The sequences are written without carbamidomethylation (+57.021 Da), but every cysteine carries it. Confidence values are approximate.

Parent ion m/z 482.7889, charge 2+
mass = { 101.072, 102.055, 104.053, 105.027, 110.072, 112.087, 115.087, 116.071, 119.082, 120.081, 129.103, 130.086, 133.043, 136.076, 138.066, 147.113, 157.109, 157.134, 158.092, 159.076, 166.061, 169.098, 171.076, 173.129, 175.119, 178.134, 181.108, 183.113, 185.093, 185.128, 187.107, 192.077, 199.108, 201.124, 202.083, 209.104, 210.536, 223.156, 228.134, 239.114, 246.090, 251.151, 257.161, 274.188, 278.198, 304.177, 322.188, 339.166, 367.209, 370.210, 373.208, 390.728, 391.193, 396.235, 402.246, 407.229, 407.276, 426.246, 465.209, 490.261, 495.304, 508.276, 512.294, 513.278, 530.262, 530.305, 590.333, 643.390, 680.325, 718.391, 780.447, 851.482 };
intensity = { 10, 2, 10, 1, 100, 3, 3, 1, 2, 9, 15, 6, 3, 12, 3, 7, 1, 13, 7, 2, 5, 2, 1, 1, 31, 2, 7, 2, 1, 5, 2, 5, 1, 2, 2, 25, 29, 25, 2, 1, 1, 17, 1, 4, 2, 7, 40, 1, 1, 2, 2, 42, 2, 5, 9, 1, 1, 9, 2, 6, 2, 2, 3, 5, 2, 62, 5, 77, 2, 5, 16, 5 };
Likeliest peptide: LAHIQQVR (99%)
Modified residues: none; Formula: C42H73N15O11; Precursor error: +1.9 ppm; Explained intensity: 75%; Neutral mass: 963.563 Da; Order not fixed by the main ion series: none
Annotated peaks:
101.072,imm Q
110.072,imm H
112.087,imm R-NH3
157.109,y1-H2O
157.134,a2
158.092,y1-NH3
175.119,y1
181.108,int(AH-CO)
185.128,b2
209.104,int(AH)
223.156,int(HI-CO)
228.134,int(QV)
251.151,int(HI)
257.161,y2-NH3
274.188,y2
304.177,b3-H2O
322.188,b3
370.210,int(IQQ)
390.728,y6^2+
402.246,y3
426.246,y7^2+
512.294,y4-H2O
513.278,y4-NH3
530.305,y4
643.390,y5
780.447,y6
851.482,y7

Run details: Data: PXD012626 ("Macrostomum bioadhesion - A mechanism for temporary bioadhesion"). The sample comes from Macrostomum lignano. Experimental condition: strain: DV1; material: tail tissue; extract: deglycosylated. The proteins underwent trypsin digestion. The fragmentation method was HCD, and the measurements were made on Q Exactive.